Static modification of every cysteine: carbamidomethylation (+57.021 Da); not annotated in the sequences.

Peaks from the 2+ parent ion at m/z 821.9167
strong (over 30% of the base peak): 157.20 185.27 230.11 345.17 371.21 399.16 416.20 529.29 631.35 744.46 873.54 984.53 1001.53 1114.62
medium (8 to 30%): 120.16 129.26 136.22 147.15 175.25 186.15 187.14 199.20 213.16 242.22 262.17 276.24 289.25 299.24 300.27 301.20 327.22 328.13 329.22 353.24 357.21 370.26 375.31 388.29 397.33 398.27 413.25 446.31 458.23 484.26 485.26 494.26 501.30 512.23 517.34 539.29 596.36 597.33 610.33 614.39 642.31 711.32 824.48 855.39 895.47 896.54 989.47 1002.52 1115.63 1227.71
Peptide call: DNDALLQEINAALDK
Est. probability: 99%
Precursor error: -1.3 ppm
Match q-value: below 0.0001
Precursor neutral mass: 1641.819 Da
Order taken from the database: D1-N2
Explained peaks: 416.20 is b4 | 345.17 is b3 | 1114.62 is y10 | 1001.53 is y9 | 873.54 is y8 | 399.16 is b4-NH3 | 529.29 is b5 | 744.46 is y7 | 631.35 is y6 | 984.53 is y9-NH3 or a9 | 230.11 is b2 | 512.23 is b5-NH3 | 446.31 is y4 | 375.31 is y3 | 517.34 is y5 | 1227.71 is y11 | 262.17 is y2 | 1115.63 is y10 iso1 | 147.15 is y1 | 501.30 is a5 or y9^2+ | 328.13 is b3-NH3 | 1002.52 is y9 iso1 | 642.31 is b6 | 327.22 is b3-H2O | 357.21 is y3-H2O | 213.16 is b2-NH3

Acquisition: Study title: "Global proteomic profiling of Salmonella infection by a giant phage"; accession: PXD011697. Sample details: organism: Salmonella enterica serovar Typhimurium; material: cells; medium: M9CA medium with glucose. Proteins were cut into peptides with trypsin. The peptides were measured on Orbitrap Fusion Lumos. MS2 resolution: low (0.5 m/z tolerance).